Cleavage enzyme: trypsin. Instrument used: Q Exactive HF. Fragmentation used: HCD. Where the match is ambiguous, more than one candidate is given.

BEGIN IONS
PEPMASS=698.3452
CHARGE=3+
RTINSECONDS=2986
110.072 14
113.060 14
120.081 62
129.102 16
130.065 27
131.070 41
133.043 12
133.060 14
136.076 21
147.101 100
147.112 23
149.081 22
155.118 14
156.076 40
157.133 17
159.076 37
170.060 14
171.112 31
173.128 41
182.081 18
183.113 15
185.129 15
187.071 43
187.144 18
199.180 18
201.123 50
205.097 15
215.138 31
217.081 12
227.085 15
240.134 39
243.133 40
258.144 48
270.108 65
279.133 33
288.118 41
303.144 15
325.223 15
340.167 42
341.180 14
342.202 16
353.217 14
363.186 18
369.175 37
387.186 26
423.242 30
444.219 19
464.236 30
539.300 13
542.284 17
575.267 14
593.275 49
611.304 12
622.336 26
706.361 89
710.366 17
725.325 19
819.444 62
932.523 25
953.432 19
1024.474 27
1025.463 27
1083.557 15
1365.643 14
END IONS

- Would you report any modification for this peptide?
  Yes, the following: carbamidomethylation on C11.

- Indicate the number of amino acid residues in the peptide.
  19 amino acid residues.

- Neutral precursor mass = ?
  2092.014 Da; that is (m/z − 1.00728) times 3.

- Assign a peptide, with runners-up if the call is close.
  - DATVLEVTDGC[Carbamidomethyl]LLIETSEK 90%

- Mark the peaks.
  147.112	y1
363.186	y3
464.236	y4
593.275	y5
706.361	y6
819.444	y7
932.523	y8
1365.643	y12
187.071	b2
288.118	b3
387.186	b4
129.102	y1-H2O
258.144	y2-H2O
575.267	y5-H2O
270.108	b3-H2O
369.175	b4-H2O
611.304	b6-H2O
710.366	b7-H2O
159.076	a2
342.202	int VLE
133.043	imm. C(cam)

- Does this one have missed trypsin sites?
  None were missed.

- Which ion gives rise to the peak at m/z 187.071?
  The m/z 187.071 peak is b2, meaning the first 2 residues (DA), charge 1+.

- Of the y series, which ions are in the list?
  y1, y3, y4, y5, y6, y7, y8 and y12.